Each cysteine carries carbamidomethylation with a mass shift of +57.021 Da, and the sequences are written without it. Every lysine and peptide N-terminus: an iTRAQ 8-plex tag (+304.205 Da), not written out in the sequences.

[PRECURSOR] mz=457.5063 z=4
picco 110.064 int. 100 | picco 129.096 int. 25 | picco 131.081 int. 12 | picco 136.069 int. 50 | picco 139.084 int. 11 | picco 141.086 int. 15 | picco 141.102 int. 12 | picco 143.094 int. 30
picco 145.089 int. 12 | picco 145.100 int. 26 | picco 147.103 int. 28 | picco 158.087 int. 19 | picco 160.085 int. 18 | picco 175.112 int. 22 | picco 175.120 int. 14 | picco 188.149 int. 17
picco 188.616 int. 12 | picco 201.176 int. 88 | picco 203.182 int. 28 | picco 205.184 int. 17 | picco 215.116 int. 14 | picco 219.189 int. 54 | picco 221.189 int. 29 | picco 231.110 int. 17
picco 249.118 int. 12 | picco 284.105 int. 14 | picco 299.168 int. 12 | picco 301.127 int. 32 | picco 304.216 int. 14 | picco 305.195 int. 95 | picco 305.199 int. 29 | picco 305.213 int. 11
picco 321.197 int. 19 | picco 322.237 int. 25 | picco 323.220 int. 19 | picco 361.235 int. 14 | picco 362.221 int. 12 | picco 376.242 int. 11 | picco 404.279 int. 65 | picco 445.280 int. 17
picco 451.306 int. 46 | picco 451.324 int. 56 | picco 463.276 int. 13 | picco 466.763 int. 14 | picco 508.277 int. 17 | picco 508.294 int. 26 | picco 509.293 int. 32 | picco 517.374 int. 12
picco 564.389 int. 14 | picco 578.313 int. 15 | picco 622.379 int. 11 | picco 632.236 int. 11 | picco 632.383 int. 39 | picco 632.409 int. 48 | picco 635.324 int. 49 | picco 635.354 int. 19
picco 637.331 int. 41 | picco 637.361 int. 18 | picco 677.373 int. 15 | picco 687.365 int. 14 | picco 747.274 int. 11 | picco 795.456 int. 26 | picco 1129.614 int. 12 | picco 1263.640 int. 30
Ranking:
1. VIDYHSEDIK (99%)
Formula: C68[13C]14H131N19[15N]2O25 | Matched intensity: 16% | Backbone bonds with an ion: 7 of 9 | Source protein: Enoyl reductase (ER) domain-containing protein (Ahy_A10g049260, A0A445B6U9) | Protein positions: 480-489 | Measured neutral mass: 1825.996 Da | Stretches of unproven order: S6-D8
Fragment assignments:
305.213: tag ion
404.279: b1+
451.324: y1+
466.763: b5++
508.277: y6-NH3++
517.374: b2+
632.383: b3+
795.456: b4+
1263.640: b8+

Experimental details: The biological material was derived from Arachis hypogaea. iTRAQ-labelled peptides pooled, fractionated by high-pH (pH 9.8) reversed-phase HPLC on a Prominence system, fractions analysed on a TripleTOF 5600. Conditions of this sample: run type: fraction series; material: shell; extract: high-pH reversed-phase peptide fraction; itraq channels: mixed treatment conditions. Proteins were proteolysed with trypsin. MS used: TripleTOF 5600.